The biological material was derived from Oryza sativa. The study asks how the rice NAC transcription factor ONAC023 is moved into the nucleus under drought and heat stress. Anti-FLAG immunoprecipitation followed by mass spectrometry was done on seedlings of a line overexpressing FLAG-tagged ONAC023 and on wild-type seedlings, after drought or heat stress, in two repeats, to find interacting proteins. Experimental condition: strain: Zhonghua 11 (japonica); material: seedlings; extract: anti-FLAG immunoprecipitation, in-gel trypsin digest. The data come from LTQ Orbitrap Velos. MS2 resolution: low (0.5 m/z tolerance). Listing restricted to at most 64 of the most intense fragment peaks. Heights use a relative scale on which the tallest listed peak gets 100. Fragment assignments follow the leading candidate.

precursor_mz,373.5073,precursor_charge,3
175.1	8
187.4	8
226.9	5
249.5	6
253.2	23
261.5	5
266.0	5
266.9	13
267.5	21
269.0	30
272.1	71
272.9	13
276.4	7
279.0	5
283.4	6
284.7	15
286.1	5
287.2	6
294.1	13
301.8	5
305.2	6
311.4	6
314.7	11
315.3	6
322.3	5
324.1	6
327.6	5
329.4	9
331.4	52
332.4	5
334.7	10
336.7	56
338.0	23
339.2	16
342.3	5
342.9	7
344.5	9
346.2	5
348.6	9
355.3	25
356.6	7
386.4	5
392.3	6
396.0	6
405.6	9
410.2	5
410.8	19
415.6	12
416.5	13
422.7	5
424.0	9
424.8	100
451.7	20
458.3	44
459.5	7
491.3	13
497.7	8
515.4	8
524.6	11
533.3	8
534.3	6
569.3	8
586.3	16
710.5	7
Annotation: 175.1 = y(1) | 331.4 = y(2) | 515.4 = y(4) | 524.6 = y(8)^2 | 253.2 = b(2) | 533.3 = b(4) | 267.5 = b(4)^2 | 329.4 = b(6)-H2O^2 | 424.0 = b(8)-H3PO4^2 | 586.3 = y(5) or b(5)-H2O
Candidates:
#1 AT[Phospho]LS[Phospho]AALRR (95%)
Modifications: phosphorylation on T2 and phosphorylation on S4
Molecular formula: C40H77N15O18P2
Precursor error: -4.1 ppm
Share of listed intensity explained: 18%
Bond coverage: 6 of 8
Stretches of unproven order: L3-S4, A6-L7